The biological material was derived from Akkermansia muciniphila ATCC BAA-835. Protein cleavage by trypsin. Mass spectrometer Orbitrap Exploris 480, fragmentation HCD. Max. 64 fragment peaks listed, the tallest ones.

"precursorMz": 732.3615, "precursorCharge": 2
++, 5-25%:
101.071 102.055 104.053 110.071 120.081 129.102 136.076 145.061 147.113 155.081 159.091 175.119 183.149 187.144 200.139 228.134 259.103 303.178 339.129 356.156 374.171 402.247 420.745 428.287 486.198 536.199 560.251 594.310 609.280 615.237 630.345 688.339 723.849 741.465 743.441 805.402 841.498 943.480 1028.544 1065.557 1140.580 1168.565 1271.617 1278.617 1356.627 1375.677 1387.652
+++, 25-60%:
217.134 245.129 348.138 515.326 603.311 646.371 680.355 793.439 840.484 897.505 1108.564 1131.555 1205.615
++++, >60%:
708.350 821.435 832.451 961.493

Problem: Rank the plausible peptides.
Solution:
- SGNPFEWMLVQR	confident

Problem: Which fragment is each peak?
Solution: imm(Q) 101.071 | imm(E) 102.055 | imm(M) 104.053 | imm(F) 120.081 | b2+ 145.061 | imm(W) 159.091 | y1+ 175.119 | b3+ 259.103 | y2+ 303.178 | b4-NH3+ 339.129 | b4+ 356.156 | int PFE 374.171 | y3+ 402.247 | b5-NH3+ 486.198 | y4+ 515.326 | int PFEW 560.251 | y9-H2O++ 594.310 | y9++ 603.311 | b6-NH3+ 615.237 | y5+ 646.371 | prec-NH3++ 723.849 | y6+ 832.451 | y7-H2O+ 943.480 | y7+ 961.493 | y8+ 1108.564 | y9+ 1205.615
Apparently also in the isolation window: GRTMYVIPFCMGPLDSPLAK [z=3] - y1+ 147.113 | y4+ 428.287 | b5+ 609.280 | y6+ 630.345 | b6+ 708.350 | b7+ 821.435 | y8+ 840.484 | y9+ 897.505 | y10+ 1028.544 | b9+ 1065.557 | y11+ 1131.555 | b10+ 1168.565 | y12+ 1278.617 | b12+ 1356.627 | y13+ 1375.677